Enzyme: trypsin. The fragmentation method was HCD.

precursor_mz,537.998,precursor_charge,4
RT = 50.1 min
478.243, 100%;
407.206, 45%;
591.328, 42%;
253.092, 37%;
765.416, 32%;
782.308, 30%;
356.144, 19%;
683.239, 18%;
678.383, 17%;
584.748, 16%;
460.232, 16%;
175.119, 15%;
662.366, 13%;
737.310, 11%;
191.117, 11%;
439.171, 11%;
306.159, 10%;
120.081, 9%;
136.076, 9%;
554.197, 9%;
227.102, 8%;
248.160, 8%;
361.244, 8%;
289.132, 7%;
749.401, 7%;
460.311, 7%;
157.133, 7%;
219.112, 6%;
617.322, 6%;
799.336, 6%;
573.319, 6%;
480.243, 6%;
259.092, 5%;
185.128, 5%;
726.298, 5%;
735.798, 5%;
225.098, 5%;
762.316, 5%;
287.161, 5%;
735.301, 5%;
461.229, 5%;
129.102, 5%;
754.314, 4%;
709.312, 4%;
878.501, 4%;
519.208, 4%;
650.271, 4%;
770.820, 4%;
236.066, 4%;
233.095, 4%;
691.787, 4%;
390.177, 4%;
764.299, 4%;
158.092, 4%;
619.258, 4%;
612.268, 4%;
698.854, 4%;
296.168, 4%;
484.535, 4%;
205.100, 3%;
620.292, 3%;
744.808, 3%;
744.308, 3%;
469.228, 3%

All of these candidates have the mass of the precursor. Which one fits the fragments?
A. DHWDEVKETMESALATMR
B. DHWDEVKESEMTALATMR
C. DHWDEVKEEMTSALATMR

DHWDEVKEEMTSALATMR (C). The b and y ions that match come to 15 for A, 14 for B and 17 for C.

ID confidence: confident
Labelled peaks: 478.243 (y_4) | 407.206 (y_3) | 591.328 (y_5) | 253.092 (b_2) | 782.308 (b_6) | 683.239 (b_5) | 584.748 (b_9(2+)) | 460.232 (y_4-H2O) | 175.119 (y_1) | 662.366 (y_6) | 439.171 (b_3) | 306.159 (y_2) | 554.197 (b_4) | 289.132 (y_2-NH3) | 749.401 (y_7) | 157.133 (int AL-CO) | 573.319 (y_5-H2O) | 259.092 (int EE) | 185.128 (int AL) | 735.798 (b_12-NH3(2+)) | 225.098 (a_2) | 287.161 (y_5-H2O(2+)) | 735.301 (b_12-H2O(2+)) | 754.314 (a_6) | 650.271 (b_10(2+)) | 770.820 (b_13-H2O(2+)) | 233.095 (int MT) | 691.787 (b_11-H2O(2+)) | 390.177 (y_3-NH3) | 764.299 (b_6-H2O) | 158.092 (y_1-NH3) | 296.168 (y_5(2+)) | 205.100 (int MT-CO) | 620.292 (y_11(2+)) | 744.808 (b_12(2+) iso1) | 744.308 (b_12(2+))